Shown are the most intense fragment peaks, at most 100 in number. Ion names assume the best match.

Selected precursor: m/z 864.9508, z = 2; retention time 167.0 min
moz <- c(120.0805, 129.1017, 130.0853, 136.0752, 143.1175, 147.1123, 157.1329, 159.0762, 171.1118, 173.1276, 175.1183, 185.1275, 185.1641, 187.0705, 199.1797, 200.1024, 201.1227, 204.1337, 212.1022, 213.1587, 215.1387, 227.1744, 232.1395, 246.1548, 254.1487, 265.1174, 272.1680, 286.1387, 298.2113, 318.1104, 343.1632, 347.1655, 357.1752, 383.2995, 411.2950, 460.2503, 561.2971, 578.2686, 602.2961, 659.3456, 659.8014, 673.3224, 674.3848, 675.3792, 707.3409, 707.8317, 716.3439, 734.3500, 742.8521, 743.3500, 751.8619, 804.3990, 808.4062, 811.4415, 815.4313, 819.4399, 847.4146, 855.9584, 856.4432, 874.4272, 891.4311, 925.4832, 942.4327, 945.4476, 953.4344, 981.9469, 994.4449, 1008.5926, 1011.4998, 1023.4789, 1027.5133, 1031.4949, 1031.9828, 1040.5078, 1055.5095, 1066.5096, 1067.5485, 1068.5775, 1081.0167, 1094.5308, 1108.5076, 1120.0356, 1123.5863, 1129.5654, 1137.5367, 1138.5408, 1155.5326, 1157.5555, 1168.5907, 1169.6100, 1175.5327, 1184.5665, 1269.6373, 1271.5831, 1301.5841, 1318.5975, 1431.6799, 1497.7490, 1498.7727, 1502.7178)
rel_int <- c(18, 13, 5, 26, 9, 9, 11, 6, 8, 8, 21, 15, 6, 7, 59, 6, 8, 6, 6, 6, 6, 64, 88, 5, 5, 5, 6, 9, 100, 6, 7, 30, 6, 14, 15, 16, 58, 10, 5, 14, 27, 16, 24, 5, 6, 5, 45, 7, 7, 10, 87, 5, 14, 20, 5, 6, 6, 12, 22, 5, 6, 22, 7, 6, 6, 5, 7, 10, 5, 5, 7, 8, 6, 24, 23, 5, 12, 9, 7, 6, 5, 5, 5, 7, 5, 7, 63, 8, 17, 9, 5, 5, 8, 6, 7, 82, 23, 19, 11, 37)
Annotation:
ion	m/z
y1 +R	175.1183
y2 +G	232.1395
y3 +D	347.1655
y4 +I	460.2503
y5 +T	561.2971
y6 +I	674.3848
y7 +H	811.4415
y8 +N	925.4832
y9 +D	1040.5078
y10 +D	1155.5326
y10++	578.2686
y11 +Y	1318.5975
y11++	659.8014
y12 +L	1431.6799
y12++	716.3439
y13 +A	1502.7178
y13++	751.8619
y14++ +I	808.4062
b2 +LI	227.1744
b3 +A	298.2113
b4 +L	411.2950
b9	1055.5095
b10 +I	1168.5907
b11 +T	1269.6373
b13 +ID	1497.7490
y9-NH3	1023.4789
y12-H2O++	707.3409
y12-NH3++	707.8317
y13-H2O++	742.8521
y13-NH3++	743.3500
a2	199.1797
a4	383.2995
a9	1027.5133
IA-CO internal	157.1329
IA internal	185.1275
IT internal	215.1387
IDG internal	286.1387
imm(Y)	136.0752
Candidate: LIALYDDNHITIDGR
Reliability: 99%
Could also be: nothing close
Mods: none | Molecular formula: C76H121N21O25 | Theoretical neutral mass: 1727.8842 Da | Explained intensity: 71% | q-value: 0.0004 | Observed mass: 1727.887 Da

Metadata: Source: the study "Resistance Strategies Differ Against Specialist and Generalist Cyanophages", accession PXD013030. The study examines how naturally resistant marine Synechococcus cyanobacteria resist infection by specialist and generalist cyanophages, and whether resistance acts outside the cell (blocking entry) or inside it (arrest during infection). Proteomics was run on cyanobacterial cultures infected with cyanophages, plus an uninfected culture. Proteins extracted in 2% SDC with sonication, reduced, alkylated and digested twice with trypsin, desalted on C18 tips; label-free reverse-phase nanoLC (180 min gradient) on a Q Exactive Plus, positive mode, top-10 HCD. Sample details: organism: Synechococcus; treatment: cyanophage infection. Enzyme: trypsin. Fragmentation was done with HCD.